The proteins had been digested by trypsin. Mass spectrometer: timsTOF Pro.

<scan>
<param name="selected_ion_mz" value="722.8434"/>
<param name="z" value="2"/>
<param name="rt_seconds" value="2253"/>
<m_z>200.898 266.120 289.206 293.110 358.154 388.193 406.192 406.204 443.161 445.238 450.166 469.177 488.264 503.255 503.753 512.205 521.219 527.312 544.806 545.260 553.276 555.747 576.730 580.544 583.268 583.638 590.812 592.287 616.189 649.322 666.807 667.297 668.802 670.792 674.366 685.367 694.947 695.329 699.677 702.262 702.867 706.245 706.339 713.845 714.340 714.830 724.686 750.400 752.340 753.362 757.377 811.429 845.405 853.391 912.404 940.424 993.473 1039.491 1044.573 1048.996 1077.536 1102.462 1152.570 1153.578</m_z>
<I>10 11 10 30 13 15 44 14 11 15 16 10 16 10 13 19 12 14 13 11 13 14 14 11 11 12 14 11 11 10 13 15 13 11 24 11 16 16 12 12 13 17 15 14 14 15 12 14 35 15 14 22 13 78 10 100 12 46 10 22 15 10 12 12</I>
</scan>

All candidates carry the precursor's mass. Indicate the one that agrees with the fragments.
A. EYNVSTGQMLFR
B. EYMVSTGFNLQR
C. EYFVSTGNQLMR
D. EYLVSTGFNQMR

The answer is D. b and y ion matches: 2 for A, 2 for B, 3 for C and 9 for D.

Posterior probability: 0.99
Labelled peaks: b2 293.110 | b3 406.192 | b5 592.287 | y11-H2O++ 649.322 | y5 695.329 | precursor-H2O++ 713.845 | y6 752.340 | y7 853.391 | y8 940.424 | b9-H2O 993.473 | y9 1039.491 | y10 1152.570 | y10 isotope 1153.578